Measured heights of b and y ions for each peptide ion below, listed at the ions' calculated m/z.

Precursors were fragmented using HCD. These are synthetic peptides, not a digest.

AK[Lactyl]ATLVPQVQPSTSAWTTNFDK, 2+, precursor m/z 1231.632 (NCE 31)
  picco 147.1128: 10 [y_1]
  picco 262.1397: 6 [y_2]
  picco 272.1605: 50 [b_2]
  picco 343.1976: 36 [b_3]
  picco 409.2082: 12 [y_3]
  picco 444.2453: 30 [b_4]
  picco 523.2511: 7 [y_4]
  picco 557.3293: 67 [b_5]
  picco 624.2988: 11 [y_5]
  picco 656.3978: 46 [b_6]
  picco 725.3464: 19 [y_6]
  picco 753.4505: 1 [b_7]
  picco 855.4101: 2 [y_15++]
  picco 881.5091: 3 [b_8]
  picco 903.9365: 50 [y_16++]
  picco 911.4258: 16 [y_7]
  picco 953.4707: 6 [y_17++]
  picco 980.5775: 6 [b_9]
  picco 982.4629: 8 [y_8]
  picco 1069.4949: 10 [y_9]
  picco 1108.6361: 5 [b_10]
  picco 1170.5426: 8 [y_10]
  picco 1205.6888: 1 [b_11]
  picco 1257.5746: 2 [y_11]
  picco 1292.7208: 1 [b_12]
  picco 1354.6273: 60 [y_12]
  picco 1482.6859: 15 [y_13]
  picco 1551.8376: 2 [b_15]
  picco 1581.7544: 13 [y_14]
  picco 1709.8130: 2 [y_15]
  picco 1737.9170: 1 [b_16]
  picco 1806.8657: 100 [y_16]
  picco 1905.9341: 6 [y_17]

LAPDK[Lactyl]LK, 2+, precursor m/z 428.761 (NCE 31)
  picco 147.1128: 7 [y_1]
  picco 185.1284: 24 [b_2]
  picco 260.1969: 5 [y_2]
  picco 282.1812: 1 [b_3]
  picco 336.7000: 100 [y_5++]
  picco 372.2185: 5 [y_6++]
  picco 397.2082: 1 [b_4]
  picco 460.3130: 8 [y_3]
  picco 575.3399: 18 [y_4]
  picco 597.3243: 1 [b_5]
  picco 672.3926: 57 [y_5]
  picco 743.4298: 8 [y_6]

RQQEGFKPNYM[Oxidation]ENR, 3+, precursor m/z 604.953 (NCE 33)
  picco 175.1190: 46 [y_1]
  picco 289.1619: 13 [y_2]
  picco 413.2256: 10 [b_3]
  picco 418.2045: 10 [y_3]
  picco 470.2031: 43 [y_7++]
  picco 486.2565: 17 [b_8++]
  picco 534.2505: 16 [y_8++]
  picco 542.2681: 13 [b_4]
  picco 565.2399: 8 [y_4]
  picco 599.2896: 56 [b_5]
  picco 728.3032: 22 [y_5]
  picco 746.3580: 100 [b_6]
  picco 842.3461: 16 [y_6]
  picco 874.4530: 87 [b_7]
  picco 939.3989: 56 [y_7]
  picco 971.5057: 9 [b_8]

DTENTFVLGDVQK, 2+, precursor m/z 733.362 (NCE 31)
  picco 147.1128: 100 [y_1]
  picco 217.0819: 38 [b_2]
  picco 275.1714: 16 [y_2]
  picco 346.1245: 7 [b_3]
  picco 374.2398: 18 [y_3]
  picco 453.2582: 2 [y_8++]
  picco 460.1674: 15 [b_4]
  picco 489.2667: 22 [y_4]
  picco 546.2882: 67 [y_5]
  picco 560.8035: 2 [y_10++]
  picco 561.2151: 16 [b_5]
  picco 659.3723: 40 [y_6]
  picco 708.2835: 8 [b_6]
  picco 758.4407: 61 [y_7]
  picco 807.3519: 3 [b_7]
  picco 905.5091: 49 [y_8]
  picco 920.4360: 11 [b_8]
  picco 977.4575: 1 [b_9]
  picco 1006.5568: 29 [y_9]
  picco 1092.4844: 9 [b_10]
  picco 1120.5997: 9 [y_10]
  picco 1249.6423: 2 [y_11]